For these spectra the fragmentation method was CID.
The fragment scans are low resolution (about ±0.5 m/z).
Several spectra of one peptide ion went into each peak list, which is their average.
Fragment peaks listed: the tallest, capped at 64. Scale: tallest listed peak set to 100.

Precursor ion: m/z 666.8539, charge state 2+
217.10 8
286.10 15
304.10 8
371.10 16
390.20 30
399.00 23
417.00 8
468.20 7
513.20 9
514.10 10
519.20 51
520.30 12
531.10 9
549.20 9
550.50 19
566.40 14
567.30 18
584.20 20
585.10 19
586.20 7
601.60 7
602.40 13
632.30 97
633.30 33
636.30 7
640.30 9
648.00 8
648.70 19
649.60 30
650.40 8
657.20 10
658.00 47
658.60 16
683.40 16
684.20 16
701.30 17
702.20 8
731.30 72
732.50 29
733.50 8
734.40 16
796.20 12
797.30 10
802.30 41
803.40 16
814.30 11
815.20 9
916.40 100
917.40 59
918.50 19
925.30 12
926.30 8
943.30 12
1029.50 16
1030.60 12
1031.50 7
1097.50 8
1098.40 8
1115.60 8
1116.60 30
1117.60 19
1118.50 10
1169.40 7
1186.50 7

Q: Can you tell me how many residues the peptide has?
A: 13 residues in total.

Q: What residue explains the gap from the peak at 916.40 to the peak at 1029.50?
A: A gap of 113.10 fits leucine or isoleucine (L/I), residue mass 113.08.

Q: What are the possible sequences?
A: TDSINAVLETAAK
Match confidence: 99%
Could also be: nothing close

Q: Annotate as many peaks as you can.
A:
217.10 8 b2
286.10 15 b3-H2O
304.10 8 b3
371.10 16 ?
390.20 30 y4
399.00 23 ?
417.00 8 b4
468.20 7 ?
513.20 9 b5-H2O
514.10 10 b5-NH3
519.20 51 y5
520.30 12 y5 isotope
531.10 9 b5
549.20 9 ?
550.50 19 ?
566.40 14 ?
567.30 18 ?
584.20 20 b6-H2O
585.10 19 ?
586.20 7 ?
601.60 7 ?
602.40 13 ?
632.30 97 y6
633.30 33 y6 isotope
636.30 7 ?
640.30 9 ?
648.00 8 ?
648.70 19 ?
649.60 30 ?
650.40 8 ?
657.20 10 ?
658.00 47 p-H2O++
658.60 16 ?
683.40 16 ?
684.20 16 ?
701.30 17 b7
702.20 8 b7 isotope
731.30 72 y7
732.50 29 ?
733.50 8 ?
734.40 16 ?
796.20 12 ?
797.30 10 ?
802.30 41 y8
803.40 16 y8 isotope
814.30 11 b8
815.20 9 ?
916.40 100 y9
917.40 59 y9 isotope
918.50 19 ?
925.30 12 b9-H2O
926.30 8 ?
943.30 12 b9
1029.50 16 y10
1030.60 12 y10 isotope
1031.50 7 ?
1097.50 8 b11-H2O
1098.40 8 ?
1115.60 8 b11
1116.60 30 y11
1117.60 19 y11 isotope
1118.50 10 ?
1169.40 7 b12-NH3
1186.50 7 b12

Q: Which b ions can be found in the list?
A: b2, b3, b4, b5, b7, b8, b9, b11 and b12.

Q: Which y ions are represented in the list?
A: y4, y5, y6, y7, y8, y9, y10 and y11.